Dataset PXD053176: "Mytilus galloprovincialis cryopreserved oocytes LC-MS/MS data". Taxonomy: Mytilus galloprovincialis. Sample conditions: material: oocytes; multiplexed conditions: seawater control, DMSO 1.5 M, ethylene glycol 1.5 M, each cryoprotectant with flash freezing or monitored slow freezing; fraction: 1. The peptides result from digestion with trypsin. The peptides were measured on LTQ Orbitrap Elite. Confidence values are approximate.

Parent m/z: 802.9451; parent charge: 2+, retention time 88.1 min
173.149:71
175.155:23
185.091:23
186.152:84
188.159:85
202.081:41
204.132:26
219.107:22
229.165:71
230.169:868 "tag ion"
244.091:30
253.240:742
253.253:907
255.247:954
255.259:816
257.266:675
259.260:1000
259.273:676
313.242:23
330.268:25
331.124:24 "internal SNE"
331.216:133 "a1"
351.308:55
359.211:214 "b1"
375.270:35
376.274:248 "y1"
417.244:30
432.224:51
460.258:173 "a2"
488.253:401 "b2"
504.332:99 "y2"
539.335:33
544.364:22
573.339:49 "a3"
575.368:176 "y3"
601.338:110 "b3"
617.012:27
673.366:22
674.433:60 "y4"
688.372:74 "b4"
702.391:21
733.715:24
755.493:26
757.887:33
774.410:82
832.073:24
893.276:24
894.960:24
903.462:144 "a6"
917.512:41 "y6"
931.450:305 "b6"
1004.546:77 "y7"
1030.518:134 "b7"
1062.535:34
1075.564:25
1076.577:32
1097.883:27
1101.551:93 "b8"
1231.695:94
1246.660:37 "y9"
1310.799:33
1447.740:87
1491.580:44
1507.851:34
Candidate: (+229.16)-EEISNEVAQK(+229.16)
Chance of being right: 99%
Chemical formula: C63[13C]8H119N15[15N]2O24 | Share of listed intensity explained: 32% | Backbone bonds with an ion: 8 of 9 | Organism: Mytilus galloprovincialis | Order not shown by the fragments: N5-E6